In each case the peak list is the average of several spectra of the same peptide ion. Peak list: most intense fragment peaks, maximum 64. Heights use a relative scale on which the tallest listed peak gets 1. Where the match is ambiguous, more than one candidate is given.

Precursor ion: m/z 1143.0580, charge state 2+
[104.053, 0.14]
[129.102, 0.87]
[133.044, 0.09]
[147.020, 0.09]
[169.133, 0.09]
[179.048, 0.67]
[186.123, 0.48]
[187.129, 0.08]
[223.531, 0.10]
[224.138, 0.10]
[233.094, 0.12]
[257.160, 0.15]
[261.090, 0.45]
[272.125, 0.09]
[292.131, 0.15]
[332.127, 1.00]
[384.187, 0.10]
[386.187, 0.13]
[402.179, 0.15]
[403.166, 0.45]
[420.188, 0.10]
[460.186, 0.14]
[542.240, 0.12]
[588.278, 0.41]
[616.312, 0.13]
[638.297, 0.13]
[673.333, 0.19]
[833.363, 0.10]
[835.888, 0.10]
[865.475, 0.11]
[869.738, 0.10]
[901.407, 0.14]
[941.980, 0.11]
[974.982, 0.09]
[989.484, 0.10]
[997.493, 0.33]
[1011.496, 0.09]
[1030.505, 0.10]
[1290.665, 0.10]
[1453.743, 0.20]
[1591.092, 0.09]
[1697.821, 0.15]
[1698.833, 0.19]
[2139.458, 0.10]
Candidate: MEAAGKPTDKPNLVC(+57.02)GPVQIC(+57.02) [0.99]
Theoretical neutral mass: 2284.1014 Da
Bond coverage: 12 of 20
What each peak is: 104.053 is immonium M; 133.044 is immonium C(cam); 179.048 is y1+; 186.123 is int(GK); 187.129 is int(GK) iso1; 233.094 is a2+; 257.160 is int(AGK); 261.090 is b2+; 272.125 is int(EAA); 292.131 is y2+; 332.127 is b3+; 402.179 is y3-H2O+; 403.166 is b4+; 420.188 is y3+; 460.186 is b5+; 588.278 is b6+; 616.312 is y5+; 673.333 is y6+; 833.363 is y7+; 901.407 is b9+; 941.980 is y17++; 997.493 is b19++; 1011.496 is b10-H2O+; 1697.821 is y15+; 1698.833 is y15+ iso1

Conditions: Taxon: Escherichia coli. The fragments were produced by HCD.